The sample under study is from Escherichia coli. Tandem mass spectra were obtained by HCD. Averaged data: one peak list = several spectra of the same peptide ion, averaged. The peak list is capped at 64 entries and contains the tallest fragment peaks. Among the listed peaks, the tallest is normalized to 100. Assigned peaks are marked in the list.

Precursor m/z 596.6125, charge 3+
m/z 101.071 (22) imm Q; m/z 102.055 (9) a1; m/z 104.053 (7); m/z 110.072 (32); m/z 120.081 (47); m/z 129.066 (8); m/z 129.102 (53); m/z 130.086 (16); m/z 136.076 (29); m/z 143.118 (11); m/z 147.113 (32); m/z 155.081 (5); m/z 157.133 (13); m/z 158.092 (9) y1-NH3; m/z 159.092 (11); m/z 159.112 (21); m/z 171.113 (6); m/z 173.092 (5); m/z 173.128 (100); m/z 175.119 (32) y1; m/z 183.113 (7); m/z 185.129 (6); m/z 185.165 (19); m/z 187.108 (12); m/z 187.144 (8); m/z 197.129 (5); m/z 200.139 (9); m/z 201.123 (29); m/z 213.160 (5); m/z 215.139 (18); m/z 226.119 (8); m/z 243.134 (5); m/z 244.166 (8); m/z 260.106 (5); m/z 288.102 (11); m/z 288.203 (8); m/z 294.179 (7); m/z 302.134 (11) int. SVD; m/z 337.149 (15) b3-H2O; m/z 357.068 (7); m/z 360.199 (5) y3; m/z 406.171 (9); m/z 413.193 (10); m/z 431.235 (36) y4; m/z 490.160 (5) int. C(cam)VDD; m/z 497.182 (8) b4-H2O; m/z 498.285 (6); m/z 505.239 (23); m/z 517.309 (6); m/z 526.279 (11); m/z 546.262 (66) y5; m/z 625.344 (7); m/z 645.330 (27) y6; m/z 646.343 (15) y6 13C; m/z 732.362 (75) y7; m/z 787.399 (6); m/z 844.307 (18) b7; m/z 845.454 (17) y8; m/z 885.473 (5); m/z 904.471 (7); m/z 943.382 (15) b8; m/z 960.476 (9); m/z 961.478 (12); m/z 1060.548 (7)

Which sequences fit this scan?
EPQC(cam)VDDVLSVDANAR (0.99)

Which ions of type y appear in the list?
y1, y3, y4, y5, y6, y7 and y8.